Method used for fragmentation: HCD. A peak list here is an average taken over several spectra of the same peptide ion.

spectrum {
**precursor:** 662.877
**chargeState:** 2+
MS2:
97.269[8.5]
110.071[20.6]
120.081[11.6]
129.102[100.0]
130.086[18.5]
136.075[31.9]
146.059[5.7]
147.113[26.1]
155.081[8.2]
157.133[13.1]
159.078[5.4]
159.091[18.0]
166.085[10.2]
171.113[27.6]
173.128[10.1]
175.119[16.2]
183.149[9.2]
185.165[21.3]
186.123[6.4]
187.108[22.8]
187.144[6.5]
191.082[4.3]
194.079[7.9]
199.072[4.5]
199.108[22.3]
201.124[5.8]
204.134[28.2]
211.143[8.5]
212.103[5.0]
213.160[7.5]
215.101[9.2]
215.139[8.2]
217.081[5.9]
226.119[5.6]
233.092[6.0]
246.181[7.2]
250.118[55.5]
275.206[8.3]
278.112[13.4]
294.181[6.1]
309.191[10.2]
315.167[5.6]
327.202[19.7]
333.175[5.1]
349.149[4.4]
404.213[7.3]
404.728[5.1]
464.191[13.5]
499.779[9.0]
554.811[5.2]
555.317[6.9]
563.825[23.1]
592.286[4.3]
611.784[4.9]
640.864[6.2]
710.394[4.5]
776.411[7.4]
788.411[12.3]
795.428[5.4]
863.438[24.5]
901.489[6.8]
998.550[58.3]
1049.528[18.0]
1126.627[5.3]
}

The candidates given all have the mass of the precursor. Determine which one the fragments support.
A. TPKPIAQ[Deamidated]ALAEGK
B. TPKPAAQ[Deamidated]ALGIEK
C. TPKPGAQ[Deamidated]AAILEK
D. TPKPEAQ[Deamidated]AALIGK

A, that is, TPKPIAQ[Deamidated]ALAEGK. Matched b and y ions by option: 13 for A, 8 for B, 8 for C and 9 for D.

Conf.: confident, 99%
Peak annotations:
m/z 129.102: y1-H2O
m/z 130.086: y1-NH3
m/z 147.113: y1
m/z 171.113: a2
m/z 186.123: y2-H2O
m/z 187.108: y2-NH3
m/z 199.108: b2
m/z 204.134: y2
m/z 309.191: b3-H2O
m/z 315.167: y3-H2O
m/z 327.202: b3
m/z 333.175: y3
m/z 404.213: y4
m/z 404.728: b8++
m/z 499.779: y10++
m/z 554.811: y11-H2O++
m/z 555.317: y11-NH3++
m/z 563.825: y11++
m/z 788.411: y8
m/z 901.489: y9
m/z 998.550: y10
m/z 1126.627: y11